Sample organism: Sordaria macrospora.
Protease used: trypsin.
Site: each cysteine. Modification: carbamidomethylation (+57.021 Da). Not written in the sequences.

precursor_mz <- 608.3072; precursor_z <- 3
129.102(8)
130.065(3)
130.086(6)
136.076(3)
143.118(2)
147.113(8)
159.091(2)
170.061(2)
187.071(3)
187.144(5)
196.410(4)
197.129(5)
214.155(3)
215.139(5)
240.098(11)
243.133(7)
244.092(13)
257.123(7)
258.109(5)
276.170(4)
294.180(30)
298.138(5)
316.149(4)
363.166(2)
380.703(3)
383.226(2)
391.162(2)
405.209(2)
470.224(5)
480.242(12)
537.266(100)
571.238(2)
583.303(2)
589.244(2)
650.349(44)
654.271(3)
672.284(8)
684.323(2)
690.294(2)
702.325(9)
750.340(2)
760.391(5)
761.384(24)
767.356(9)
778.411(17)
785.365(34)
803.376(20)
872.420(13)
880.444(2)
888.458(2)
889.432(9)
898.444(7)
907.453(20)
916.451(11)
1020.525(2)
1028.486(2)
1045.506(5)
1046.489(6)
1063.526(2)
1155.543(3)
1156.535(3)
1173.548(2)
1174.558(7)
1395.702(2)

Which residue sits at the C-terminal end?
K (lysine).

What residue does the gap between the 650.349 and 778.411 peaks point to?
Gap: 128.062 | Match: glutamine (Q) | Residue mass: 128.059

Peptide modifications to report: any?
Yes. Modification list: deamidation on N2.

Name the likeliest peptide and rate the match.
IN[Deamidated]SIGSETLEQIGGEFK
Chance of being right: 98%
Alternatives: none in contention

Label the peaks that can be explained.
147.113  y(1)
294.180  y(2)
480.242  y(4)
537.266  y(5)
650.349  y(6)
778.411  y(7)
907.453  y(8)
1020.525  y(9)
316.149  b(3)
702.325  b(7)
803.376  b(8)
916.451  b(9)
1045.506  b(10)
1173.548  b(11)
129.102  y(1)-H2O
130.086  y(1)-NH3
276.170  y(2)-H2O
405.209  y(3)-H2O
760.391  y(7)-H2O
761.384  y(7)-NH3
380.703  y(7)-H2O++
889.432  y(8)-H2O
298.138  b(3)-H2O
684.323  b(7)-H2O
785.365  b(8)-H2O
898.444  b(9)-H2O
1028.486  b(10)-NH3
1155.543  b(11)-H2O
1156.535  b(11)-NH3
187.071  internal GE
187.144  internal TL-CO
197.129  internal TL-H2O
215.139  internal TL
240.098  internal EQ-H2O
243.133  internal LE
244.092  internal GGE
258.109  internal EQ
391.162  internal GGEF